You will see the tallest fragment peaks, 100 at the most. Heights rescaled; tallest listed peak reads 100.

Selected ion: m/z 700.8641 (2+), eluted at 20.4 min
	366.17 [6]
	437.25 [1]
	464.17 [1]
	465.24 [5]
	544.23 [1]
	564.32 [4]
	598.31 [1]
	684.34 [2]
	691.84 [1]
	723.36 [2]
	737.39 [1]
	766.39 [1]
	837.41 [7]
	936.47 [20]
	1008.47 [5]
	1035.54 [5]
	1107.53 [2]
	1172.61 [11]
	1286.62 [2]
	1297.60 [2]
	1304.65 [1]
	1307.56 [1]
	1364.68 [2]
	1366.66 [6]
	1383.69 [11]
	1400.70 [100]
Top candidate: LDHVVNSAGDVFK, probability 0.90
PTMs: none; Calculated monoisotopic mass: 1399.7096 Da; Precursor mass error: +2.9 ppm; Matched intensity: 84%; Backbone bonds with an ion: 7 of 12; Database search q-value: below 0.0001; Species: Periconia digitata; Measured neutral mass: 1399.714 Da; Order not shown by the fragments: L1-D2, S7-D10, F12-K13
Peak identities: 723.36 y7, 837.41 y8, 936.47 y9, 1035.54 y10, 1172.61 y11, 366.17 b3, 465.24 b4, 564.32 b5, 1008.47 b10, 1107.53 b11, 437.25 a4, 691.84 precursor-H2O(2+), 1400.70 precursor

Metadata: The sample was sourced from Periconia digitata. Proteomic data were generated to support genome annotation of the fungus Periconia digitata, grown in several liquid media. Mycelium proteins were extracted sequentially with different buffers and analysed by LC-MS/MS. Experimental condition: strain: Y3 (CNCM I-4278); material: mycelium. Digested with trypsin. The peptides were measured on timsTOF Pro.